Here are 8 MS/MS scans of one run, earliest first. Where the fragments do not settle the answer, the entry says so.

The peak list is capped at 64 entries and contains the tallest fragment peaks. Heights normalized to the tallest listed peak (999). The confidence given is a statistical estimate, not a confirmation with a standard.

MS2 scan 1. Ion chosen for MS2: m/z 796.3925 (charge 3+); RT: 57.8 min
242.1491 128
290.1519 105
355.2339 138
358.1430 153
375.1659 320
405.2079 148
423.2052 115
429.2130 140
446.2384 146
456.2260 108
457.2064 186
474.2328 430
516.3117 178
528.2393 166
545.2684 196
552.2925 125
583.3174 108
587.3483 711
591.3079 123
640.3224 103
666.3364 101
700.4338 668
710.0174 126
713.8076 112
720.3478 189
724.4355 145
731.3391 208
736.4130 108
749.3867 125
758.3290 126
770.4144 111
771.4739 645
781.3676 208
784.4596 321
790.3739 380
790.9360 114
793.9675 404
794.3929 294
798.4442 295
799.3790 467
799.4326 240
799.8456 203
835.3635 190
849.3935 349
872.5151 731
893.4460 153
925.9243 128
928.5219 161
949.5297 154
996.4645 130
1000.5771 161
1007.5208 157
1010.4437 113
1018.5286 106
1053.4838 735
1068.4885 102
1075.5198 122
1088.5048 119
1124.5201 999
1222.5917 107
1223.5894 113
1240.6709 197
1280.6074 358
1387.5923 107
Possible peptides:
* VLQFHNN(deam)MTGDEGATAIAEIVR: about even
* VLQFHN(deam)NMTGDEGATAIAEIVR: about even
* VLQ(deam)FHNNMTGDEGATAIAEIVR: less likely
Positional isomers that this scan does not fully resolve.
Neutral mass: 2386.156 Da
Fragment annotation (first sequence):
242.1491 128 none
290.1519 105 none
355.2339 138 none
358.1430 153 none
375.1659 320 none
405.2079 148 none
423.2052 115 none
429.2130 140 none
446.2384 146 none
456.2260 108 none
457.2064 186 none
474.2328 430 none
516.3117 178 y4
528.2393 166 none
545.2684 196 none
552.2925 125 none
583.3174 108 none
587.3483 711 y5
591.3079 123 none
640.3224 103 none
666.3364 101 none
700.4338 668 y6
710.0174 126 none
713.8076 112 b13-H2O++
720.3478 189 none
724.4355 145 none
731.3391 208 none
736.4130 108 none
749.3867 125 none
758.3290 126 b14++
770.4144 111 none
771.4739 645 y7
781.3676 208 none
784.4596 321 none
790.3739 380 none
790.9360 114 none
793.9675 404 none
794.3929 294 none
798.4442 295 none
799.3790 467 none
799.4326 240 none
799.8456 203 b15-H2O++
835.3635 190 b16-H2O++
849.3935 349 none
872.5151 731 y8
893.4460 153 none
925.9243 128 none
928.5219 161 none
949.5297 154 none
996.4645 130 none
1000.5771 161 y10
1007.5208 157 none
1010.4437 113 none
1018.5286 106 none
1053.4838 735 none
1068.4885 102 b9-H2O
1075.5198 122 none
1088.5048 119 none
1124.5201 999 none
1222.5917 107 none
1223.5894 113 none
1240.6709 197 none
1280.6074 358 none
1387.5923 107 b12

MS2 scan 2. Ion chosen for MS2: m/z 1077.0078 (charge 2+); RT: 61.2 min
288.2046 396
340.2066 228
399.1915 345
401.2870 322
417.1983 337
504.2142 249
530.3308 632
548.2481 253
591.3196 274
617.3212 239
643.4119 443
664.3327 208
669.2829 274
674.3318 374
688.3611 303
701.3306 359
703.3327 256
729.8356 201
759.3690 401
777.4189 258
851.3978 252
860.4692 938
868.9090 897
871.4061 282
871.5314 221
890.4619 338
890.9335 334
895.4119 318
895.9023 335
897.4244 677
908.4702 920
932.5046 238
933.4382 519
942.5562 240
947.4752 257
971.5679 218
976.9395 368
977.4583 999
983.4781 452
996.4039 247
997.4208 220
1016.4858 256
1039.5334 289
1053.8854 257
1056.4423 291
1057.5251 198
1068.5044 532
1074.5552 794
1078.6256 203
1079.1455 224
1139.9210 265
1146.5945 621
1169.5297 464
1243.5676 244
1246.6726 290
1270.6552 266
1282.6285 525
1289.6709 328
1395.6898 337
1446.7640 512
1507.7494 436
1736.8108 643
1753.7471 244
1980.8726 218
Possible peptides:
* TVSEPEDLLLC(cam)GGLESYDR: highly likely
PTMs: carbamidomethylation on C11; Mass error: +0.8 ppm; Matched intensity: 24%; Bond coverage: 8 of 18; Neutral mass: 2152.001 Da
Fragment annotation:
288.2046 396 none
340.2066 228 none
399.1915 345 b4-H2O
401.2870 322 none
417.1983 337 b4
504.2142 249 none
530.3308 632 none
548.2481 253 none
591.3196 274 none
617.3212 239 none
643.4119 443 none
664.3327 208 none
669.2829 274 y5
674.3318 374 none
688.3611 303 none
701.3306 359 none
703.3327 256 none
729.8356 201 none
759.3690 401 none
777.4189 258 none
851.3978 252 none
860.4692 938 none
868.9090 897 y15++
871.4061 282 b8
871.5314 221 none
890.4619 338 none
890.9335 334 none
895.4119 318 none
895.9023 335 none
897.4244 677 none
908.4702 920 none
932.5046 238 none
933.4382 519 y16++
942.5562 240 none
947.4752 257 none
971.5679 218 none
976.9395 368 y17++
977.4583 999 none
983.4781 452 none
996.4039 247 none
997.4208 220 none
1016.4858 256 none
1039.5334 289 none
1053.8854 257 none
1056.4423 291 y9
1057.5251 198 none
1068.5044 532 precursor-NH3++
1074.5552 794 none
1078.6256 203 none
1079.1455 224 none
1139.9210 265 none
1146.5945 621 none
1169.5297 464 y10
1243.5676 244 none
1246.6726 290 none
1270.6552 266 none
1282.6285 525 y11
1289.6709 328 none
1395.6898 337 y12
1446.7640 512 none
1507.7494 436 none
1736.8108 643 y15
1753.7471 244 none
1980.8726 218 none

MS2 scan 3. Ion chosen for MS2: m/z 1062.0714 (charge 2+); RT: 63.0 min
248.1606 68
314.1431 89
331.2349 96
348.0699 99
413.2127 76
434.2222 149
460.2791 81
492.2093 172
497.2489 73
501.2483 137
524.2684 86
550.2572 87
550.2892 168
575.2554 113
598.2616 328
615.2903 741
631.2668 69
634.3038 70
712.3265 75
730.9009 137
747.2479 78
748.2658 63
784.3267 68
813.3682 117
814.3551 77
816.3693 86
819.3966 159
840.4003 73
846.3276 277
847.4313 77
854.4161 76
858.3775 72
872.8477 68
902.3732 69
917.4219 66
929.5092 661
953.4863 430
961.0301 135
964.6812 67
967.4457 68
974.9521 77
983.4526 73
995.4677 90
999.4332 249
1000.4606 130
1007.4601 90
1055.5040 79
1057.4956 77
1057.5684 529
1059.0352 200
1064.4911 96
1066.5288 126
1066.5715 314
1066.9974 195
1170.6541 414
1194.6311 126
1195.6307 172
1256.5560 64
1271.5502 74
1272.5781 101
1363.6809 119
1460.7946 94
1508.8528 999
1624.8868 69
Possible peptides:
* AMVQANPQILQPMLQELGK(me): less likely
* AMVQANPQILQPMLQE(me)LGK: less likely
Positional isomers that this scan does not fully resolve.
Neutral mass: 2122.128 Da
Fragment annotation (first sequence):
248.1606 68 none
314.1431 89 internal QAN
331.2349 96 y3
348.0699 99 none
413.2127 76 internal VQAN
434.2222 149 none
460.2791 81 y4
492.2093 172 none
497.2489 73 none
501.2483 137 b5
524.2684 86 none
550.2572 87 none
550.2892 168 none
575.2554 113 none
598.2616 328 b6-NH3
615.2903 741 b6
631.2668 69 none
634.3038 70 none
712.3265 75 none
730.9009 137 none
747.2479 78 none
748.2658 63 none
784.3267 68 none
813.3682 117 none
814.3551 77 none
816.3693 86 none
819.3966 159 none
840.4003 73 b8
846.3276 277 none
847.4313 77 none
854.4161 76 none
858.3775 72 none
872.8477 68 none
902.3732 69 none
917.4219 66 none
929.5092 661 y8
953.4863 430 b9
961.0301 135 y17++
964.6812 67 none
967.4457 68 none
974.9521 77 none
983.4526 73 none
995.4677 90 none
999.4332 249 none
1000.4606 130 none
1007.4601 90 none
1055.5040 79 none
1057.4956 77 none
1057.5684 529 y9
1059.0352 200 none
1064.4911 96 none
1066.5288 126 none
1066.5715 314 b10
1066.9974 195 none
1170.6541 414 y10
1194.6311 126 b11
1195.6307 172 b11 isotope
1256.5560 64 none
1271.5502 74 none
1272.5781 101 none
1363.6809 119 none
1460.7946 94 none
1508.8528 999 y13
1624.8868 69 none

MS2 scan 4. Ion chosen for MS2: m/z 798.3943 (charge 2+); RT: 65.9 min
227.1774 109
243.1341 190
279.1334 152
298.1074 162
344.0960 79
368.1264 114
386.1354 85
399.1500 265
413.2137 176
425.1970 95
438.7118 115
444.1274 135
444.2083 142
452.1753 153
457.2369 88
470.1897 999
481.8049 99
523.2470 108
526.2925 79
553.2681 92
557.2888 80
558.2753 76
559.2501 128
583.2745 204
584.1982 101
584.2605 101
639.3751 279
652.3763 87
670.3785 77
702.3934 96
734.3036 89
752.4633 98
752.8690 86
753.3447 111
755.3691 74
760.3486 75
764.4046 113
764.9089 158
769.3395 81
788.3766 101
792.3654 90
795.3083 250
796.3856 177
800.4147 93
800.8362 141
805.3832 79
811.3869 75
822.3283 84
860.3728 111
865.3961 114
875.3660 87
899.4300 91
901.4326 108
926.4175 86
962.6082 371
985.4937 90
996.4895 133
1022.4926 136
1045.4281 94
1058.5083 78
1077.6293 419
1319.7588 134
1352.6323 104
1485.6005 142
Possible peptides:
* LINDTLDDLIATC(triox)K: more likely than not
Neutral mass: 1594.774 Da
Fragment annotation:
227.1774 109 b2
243.1341 190 none
279.1334 152 none
298.1074 162 y2
344.0960 79 none
368.1264 114 none
386.1354 85 none
399.1500 265 y3
413.2137 176 none
425.1970 95 none
438.7118 115 none
444.1274 135 none
444.2083 142 internal INDT
452.1753 153 y4-H2O
457.2369 88 none
470.1897 999 y4
481.8049 99 none
523.2470 108 none
526.2925 79 none
553.2681 92 none
557.2888 80 b5
558.2753 76 none
559.2501 128 none
583.2745 204 y5
584.1982 101 none
584.2605 101 none
639.3751 279 none
652.3763 87 b6-H2O
670.3785 77 b6
702.3934 96 none
734.3036 89 none
752.4633 98 none
752.8690 86 none
753.3447 111 none
755.3691 74 none
760.3486 75 none
764.4046 113 none
764.9089 158 none
769.3395 81 none
788.3766 101 none
792.3654 90 none
795.3083 250 none
796.3856 177 none
800.4147 93 none
800.8362 141 none
805.3832 79 none
811.3869 75 y7
822.3283 84 none
860.3728 111 none
865.3961 114 none
875.3660 87 none
899.4300 91 none
901.4326 108 none
926.4175 86 y8
962.6082 371 none
985.4937 90 none
996.4895 133 b9-NH3
1022.4926 136 none
1045.4281 94 none
1058.5083 78 none
1077.6293 419 none
1319.7588 134 none
1352.6323 104 none
1485.6005 142 none

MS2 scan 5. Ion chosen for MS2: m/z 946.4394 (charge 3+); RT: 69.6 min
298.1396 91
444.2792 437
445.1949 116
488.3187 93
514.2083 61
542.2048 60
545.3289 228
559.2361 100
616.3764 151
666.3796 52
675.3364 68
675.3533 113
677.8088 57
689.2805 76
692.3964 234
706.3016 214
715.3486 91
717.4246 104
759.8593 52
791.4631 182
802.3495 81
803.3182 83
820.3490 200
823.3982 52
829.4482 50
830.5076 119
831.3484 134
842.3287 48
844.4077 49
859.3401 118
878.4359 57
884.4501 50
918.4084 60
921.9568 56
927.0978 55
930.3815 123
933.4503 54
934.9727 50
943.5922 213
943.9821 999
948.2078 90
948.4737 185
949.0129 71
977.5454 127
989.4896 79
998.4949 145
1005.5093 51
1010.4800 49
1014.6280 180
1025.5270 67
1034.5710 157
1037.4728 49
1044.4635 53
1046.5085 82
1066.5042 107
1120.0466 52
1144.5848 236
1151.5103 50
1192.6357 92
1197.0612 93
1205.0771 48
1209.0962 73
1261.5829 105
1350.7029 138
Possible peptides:
* DTVENFNPYAEGGAGTGTGWVFTPLSK with a sodium ion in place of a proton (+21.982 Da) (unlocalised): highly likely
Neutral mass: 2836.296 Da
Fragment annotation:
298.1396 91 b3-H2O
444.2792 437 y4
445.1949 116 b4
488.3187 93 none
514.2083 61 none
542.2048 60 b5-NH3
545.3289 228 y5
559.2361 100 b5
616.3764 151 none
666.3796 52 none
675.3364 68 none
675.3533 113 none
677.8088 57 none
689.2805 76 b6-NH3
692.3964 234 y6
706.3016 214 b6
715.3486 91 none
717.4246 104 none
759.8593 52 none
791.4631 182 y7
802.3495 81 none
803.3182 83 b7-NH3
820.3490 200 b7
823.3982 52 none
829.4482 50 none
830.5076 119 none
831.3484 134 none
842.3287 48 none
844.4077 49 none
859.3401 118 none
878.4359 57 none
884.4501 50 none
918.4084 60 none
921.9568 56 none
927.0978 55 none
930.3815 123 none
933.4503 54 none
934.9727 50 none
943.5922 213 none
943.9821 999 none
948.2078 90 none
948.4737 185 none
949.0129 71 none
977.5454 127 y8
989.4896 79 none
998.4949 145 none
1005.5093 51 none
1010.4800 49 none
1014.6280 180 none
1025.5270 67 none
1034.5710 157 y9
1037.4728 49 none
1044.4635 53 none
1046.5085 82 none
1066.5042 107 y21++
1120.0466 52 none
1144.5848 236 none
1151.5103 50 b10
1192.6357 92 y11
1197.0612 93 y23++
1205.0771 48 none
1209.0962 73 none
1261.5829 105 y24++
1350.7029 138 y13

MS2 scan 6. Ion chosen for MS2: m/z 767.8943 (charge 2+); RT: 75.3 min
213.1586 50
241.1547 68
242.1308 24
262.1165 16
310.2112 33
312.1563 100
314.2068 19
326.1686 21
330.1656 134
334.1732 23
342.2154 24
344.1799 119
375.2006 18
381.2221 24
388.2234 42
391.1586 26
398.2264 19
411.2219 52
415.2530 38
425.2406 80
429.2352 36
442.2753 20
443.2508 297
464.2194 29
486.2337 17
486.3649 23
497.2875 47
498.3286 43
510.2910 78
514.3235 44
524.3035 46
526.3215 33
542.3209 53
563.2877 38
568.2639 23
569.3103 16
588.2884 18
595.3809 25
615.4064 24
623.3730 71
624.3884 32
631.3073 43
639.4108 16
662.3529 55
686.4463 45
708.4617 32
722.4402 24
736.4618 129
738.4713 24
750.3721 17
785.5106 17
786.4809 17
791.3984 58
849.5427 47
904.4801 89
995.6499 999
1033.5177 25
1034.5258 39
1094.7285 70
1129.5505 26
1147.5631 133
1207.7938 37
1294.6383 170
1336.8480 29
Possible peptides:
* (+26)-TLFNELEVVEGMK: highly likely
PTMs: an acetaldehyde adduct on the N-terminus; Mass error: -0.5 ppm; Matched intensity: 21%; Bond coverage: 8 of 12; Neutral mass: 1533.774 Da
Fragment annotation:
213.1586 50 a2
241.1547 68 b2
242.1308 24 none
262.1165 16 none
310.2112 33 none
312.1563 100 none
314.2068 19 none
326.1686 21 none
330.1656 134 none
334.1732 23 none
342.2154 24 none
344.1799 119 none
375.2006 18 internal LFN
381.2221 24 none
388.2234 42 b3
391.1586 26 internal FNE
398.2264 19 none
411.2219 52 none
415.2530 38 none
425.2406 80 none
429.2352 36 none
442.2753 20 none
443.2508 297 none
464.2194 29 y4
486.2337 17 none
486.3649 23 none
497.2875 47 none
498.3286 43 none
510.2910 78 none
514.3235 44 none
524.3035 46 none
526.3215 33 none
542.3209 53 none
563.2877 38 y5
568.2639 23 none
569.3103 16 none
588.2884 18 none
595.3809 25 none
615.4064 24 none
623.3730 71 none
624.3884 32 none
631.3073 43 b5
639.4108 16 none
662.3529 55 y6
686.4463 45 none
708.4617 32 none
722.4402 24 none
736.4618 129 none
738.4713 24 none
750.3721 17 none
785.5106 17 none
786.4809 17 none
791.3984 58 y7
849.5427 47 none
904.4801 89 y8
995.6499 999 none
1033.5177 25 y9
1034.5258 39 none
1094.7285 70 none
1129.5505 26 y10-H2O
1147.5631 133 y10
1207.7938 37 none
1294.6383 170 y11
1336.8480 29 none

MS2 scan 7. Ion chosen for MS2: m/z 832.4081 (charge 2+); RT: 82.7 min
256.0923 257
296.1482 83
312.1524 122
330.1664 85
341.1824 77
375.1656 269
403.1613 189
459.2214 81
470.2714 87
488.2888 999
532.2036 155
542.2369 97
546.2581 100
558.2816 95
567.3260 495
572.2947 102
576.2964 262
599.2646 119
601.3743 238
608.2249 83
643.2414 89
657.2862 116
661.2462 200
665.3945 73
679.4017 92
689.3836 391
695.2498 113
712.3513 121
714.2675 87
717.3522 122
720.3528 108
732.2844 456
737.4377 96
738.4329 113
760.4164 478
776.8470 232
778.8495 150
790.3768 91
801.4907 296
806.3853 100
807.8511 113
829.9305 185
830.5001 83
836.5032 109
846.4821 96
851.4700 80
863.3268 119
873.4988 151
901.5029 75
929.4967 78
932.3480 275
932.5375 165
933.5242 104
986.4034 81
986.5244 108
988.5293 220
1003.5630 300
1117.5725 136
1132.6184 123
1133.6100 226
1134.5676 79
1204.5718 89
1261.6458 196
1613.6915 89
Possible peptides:
* (+26)-DGGFEEAMSLLPIMK: highly likely
PTMs: an acetaldehyde adduct on the N-terminus; Mass error: +1.2 ppm; Matched intensity: 41%; Bond coverage: 8 of 14; Neutral mass: 1662.802 Da
Fragment annotation:
256.0923 257 b3
296.1482 83 none
312.1524 122 none
330.1664 85 none
341.1824 77 none
375.1656 269 a4
403.1613 189 b4
459.2214 81 none
470.2714 87 none
488.2888 999 y4
532.2036 155 b5
542.2369 97 none
546.2581 100 none
558.2816 95 none
567.3260 495 none
572.2947 102 none
576.2964 262 none
599.2646 119 none
601.3743 238 y5
608.2249 83 none
643.2414 89 b6-H2O
657.2862 116 none
661.2462 200 b6
665.3945 73 none
679.4017 92 none
689.3836 391 none
695.2498 113 none
712.3513 121 none
714.2675 87 b7-H2O
717.3522 122 none
720.3528 108 none
732.2844 456 b7
737.4377 96 none
738.4329 113 none
760.4164 478 none
776.8470 232 none
778.8495 150 none
790.3768 91 none
801.4907 296 y7
806.3853 100 none
807.8511 113 none
829.9305 185 none
830.5001 83 none
836.5032 109 none
846.4821 96 none
851.4700 80 none
863.3268 119 b8
873.4988 151 none
901.5029 75 none
929.4967 78 none
932.3480 275 b9-H2O
932.5375 165 y8
933.5242 104 none
986.4034 81 none
986.5244 108 none
988.5293 220 none
1003.5630 300 y9
1117.5725 136 none
1132.6184 123 y10
1133.6100 226 none
1134.5676 79 none
1204.5718 89 none
1261.6458 196 y11
1613.6915 89 none

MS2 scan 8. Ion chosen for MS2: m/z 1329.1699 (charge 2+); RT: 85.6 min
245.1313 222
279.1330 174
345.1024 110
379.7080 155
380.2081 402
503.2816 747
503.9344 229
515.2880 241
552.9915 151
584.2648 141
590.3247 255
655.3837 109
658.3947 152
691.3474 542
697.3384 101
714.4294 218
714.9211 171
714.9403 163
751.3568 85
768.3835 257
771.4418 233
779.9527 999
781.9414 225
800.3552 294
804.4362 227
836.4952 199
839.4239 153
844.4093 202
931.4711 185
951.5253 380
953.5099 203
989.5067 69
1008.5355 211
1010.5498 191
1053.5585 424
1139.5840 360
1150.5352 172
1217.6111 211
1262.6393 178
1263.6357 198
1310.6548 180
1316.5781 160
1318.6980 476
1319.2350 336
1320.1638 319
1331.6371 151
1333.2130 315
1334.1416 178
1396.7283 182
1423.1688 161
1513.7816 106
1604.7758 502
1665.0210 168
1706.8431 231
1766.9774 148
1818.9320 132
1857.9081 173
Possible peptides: no peptide assigned
Neutral mass: 2656.325 Da

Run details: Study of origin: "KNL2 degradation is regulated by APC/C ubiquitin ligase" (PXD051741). The sample was obtained from Arabidopsis thaliana. The study asks how the kinetochore protein KNL2 is degraded in Arabidopsis and tests the role of the APC/C ubiquitin ligase. Tagged KNL2 was affinity-purified from Arabidopsis suspension cells, and the co-purified proteins were identified by gel-based LC-MS/MS to find interaction partners, including ubiquitin-pathway proteins. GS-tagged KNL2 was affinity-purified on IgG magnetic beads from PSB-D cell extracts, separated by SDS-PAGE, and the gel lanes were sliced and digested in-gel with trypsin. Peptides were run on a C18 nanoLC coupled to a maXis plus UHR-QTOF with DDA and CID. Sample conditions: extract: IgG bead affinity purification, in-gel tryptic digest. The proteins underwent trypsin digestion. Which instrument? maXis.